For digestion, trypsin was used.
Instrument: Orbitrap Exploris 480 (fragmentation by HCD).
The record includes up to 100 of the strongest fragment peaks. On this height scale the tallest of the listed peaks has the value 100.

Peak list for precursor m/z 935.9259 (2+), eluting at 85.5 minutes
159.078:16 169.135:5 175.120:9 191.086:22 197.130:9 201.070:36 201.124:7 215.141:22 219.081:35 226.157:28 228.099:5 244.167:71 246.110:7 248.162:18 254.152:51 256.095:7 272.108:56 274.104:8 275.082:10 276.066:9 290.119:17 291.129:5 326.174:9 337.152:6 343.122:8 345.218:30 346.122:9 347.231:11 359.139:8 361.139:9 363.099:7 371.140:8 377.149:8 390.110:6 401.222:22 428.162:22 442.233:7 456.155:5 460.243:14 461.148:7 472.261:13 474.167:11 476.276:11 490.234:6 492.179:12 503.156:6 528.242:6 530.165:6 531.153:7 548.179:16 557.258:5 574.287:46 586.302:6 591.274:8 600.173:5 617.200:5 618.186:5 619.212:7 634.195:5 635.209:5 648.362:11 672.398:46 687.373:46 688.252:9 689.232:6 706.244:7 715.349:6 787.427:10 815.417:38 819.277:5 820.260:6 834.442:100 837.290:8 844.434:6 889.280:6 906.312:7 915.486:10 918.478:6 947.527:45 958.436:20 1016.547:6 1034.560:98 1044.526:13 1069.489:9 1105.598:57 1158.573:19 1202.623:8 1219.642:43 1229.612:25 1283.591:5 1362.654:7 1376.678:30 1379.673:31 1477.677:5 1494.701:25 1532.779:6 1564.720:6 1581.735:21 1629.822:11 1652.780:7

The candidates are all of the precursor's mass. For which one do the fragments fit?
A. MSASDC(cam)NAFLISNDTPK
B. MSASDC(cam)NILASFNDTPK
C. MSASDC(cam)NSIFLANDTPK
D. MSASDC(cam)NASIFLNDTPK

Answer: D (MSASDC(cam)NASIFLNDTPK). How many b and y ions match? 16 for A, 14 for B, 14 for C and 19 for D.

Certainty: 99%
Fragment matches: SA internal = 159.078 | a2 = 191.086 | b2-18 = 201.070 | SI internal = 201.124 | b2 = 219.081 | y2-18 = 226.157 | SAS-18 internal = 228.099 | y2 = 244.167 | SAS internal = 246.110 | ASD-18 internal = 256.095 | b3-18 = 272.108 | ASD internal = 274.104 | C(cam)N internal = 275.082 | DC(cam) internal = 276.066 | b3 = 290.119 | y3 = 345.218 | C(cam)NA internal = 346.122 | b4-18 = 359.139 | SASD internal = 361.139 | SDC(cam) internal = 363.099 | b4 = 377.149 | DC(cam)N internal = 390.110 | y4-18 = 442.233 | y4 = 460.243 | DC(cam)NA internal = 461.148 | b5-18 = 474.167 | FLND internal = 490.234 | b5 = 492.179 | y5-17 = 557.258 | y5 = 574.287 | b6-18 = 634.195 | y6 = 687.373 | b8-18 = 819.277 | b8-17 = 820.260 | y7 = 834.442 | b8 = 837.290 | b9-18 = 906.312 | y8 = 947.527 | y9-18 = 1016.547 | y9 = 1034.560 | y10 = 1105.598 | y11-17 = 1202.623 | y11 = 1219.642 | y12-17 = 1362.654 | y12 = 1379.673 | y13-17 = 1477.677 | y13 = 1494.701 | y14-17 = 1564.720 | y14 = 1581.735 | y15 = 1652.780